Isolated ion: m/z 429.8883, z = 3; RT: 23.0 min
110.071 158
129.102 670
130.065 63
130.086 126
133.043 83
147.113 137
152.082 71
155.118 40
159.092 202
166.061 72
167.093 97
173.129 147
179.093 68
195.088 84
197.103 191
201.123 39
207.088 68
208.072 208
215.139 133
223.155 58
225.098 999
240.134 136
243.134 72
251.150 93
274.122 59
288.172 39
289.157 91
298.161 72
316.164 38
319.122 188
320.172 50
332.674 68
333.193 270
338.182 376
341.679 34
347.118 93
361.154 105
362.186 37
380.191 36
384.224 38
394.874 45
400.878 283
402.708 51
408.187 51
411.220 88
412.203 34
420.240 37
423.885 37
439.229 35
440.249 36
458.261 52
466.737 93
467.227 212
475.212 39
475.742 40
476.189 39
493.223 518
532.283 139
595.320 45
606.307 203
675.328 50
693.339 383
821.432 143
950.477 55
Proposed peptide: SHLEKSLC[Carbamidomethyl]WK 0.99
Modified residues: carbamidomethylation on C8; Chemical formula: C57H90N16O16S; Monoisotopic mass: 1286.6441 Da; Precursor error: -0.8 ppm; Neutral mass: 1286.643 Da; Order not shown by the fragments: none
Identified fragments:
- 110.071: Imm-H
- 129.102: y1-H2O
- 130.086: y1-NH3
- 133.043: Imm-C(cam)
- 147.113: y1
- 159.092: Imm-W
- 173.129: internal-SL-CO
- 197.103: a2
- 201.123: internal-SL
- 207.088: b2-H2O
- 215.139: internal-LE-CO
- 223.155: internal-HL-CO
- 225.098: b2
- 243.134: internal-LE
- 251.150: internal-HL
- 274.122: internal-LC[Carbamidomethyl]
- 289.157: b5-H2O++
- 298.161: b5++
- 316.164: y2-NH3
- 319.122: internal-C[Carbamidomethyl]W-CO
- 320.172: b3-H2O
- 332.674: b6-H2O++
- 333.193: y2
- 338.182: b3
- 341.679: b6++
- 347.118: internal-C[Carbamidomethyl]W
- 361.154: internal-SLC[Carbamidomethyl]
- 380.191: internal-HLE
- 400.878: y9+++
- 402.708: y6-NH3++
- 411.220: y6++
- 423.885: precursor-H2O+++
- 439.229: a4
- 458.261: internal-LEKS
- 466.737: y7-H2O++
- 467.227: b4
- 475.212: y3-H2O
- 475.742: y7++
- 493.223: y3
- 532.283: y8++
- 595.320: b5
- 606.307: y4
- 675.328: y5-H2O
- 693.339: y5
- 821.432: y6
- 950.477: y7

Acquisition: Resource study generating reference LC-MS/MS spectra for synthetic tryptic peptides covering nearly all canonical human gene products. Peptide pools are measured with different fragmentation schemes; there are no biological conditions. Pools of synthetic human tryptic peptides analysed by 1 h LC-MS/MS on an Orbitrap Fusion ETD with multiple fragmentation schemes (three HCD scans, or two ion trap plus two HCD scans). Ion dissociation was performed by HCD. The sample consists of synthetic peptides.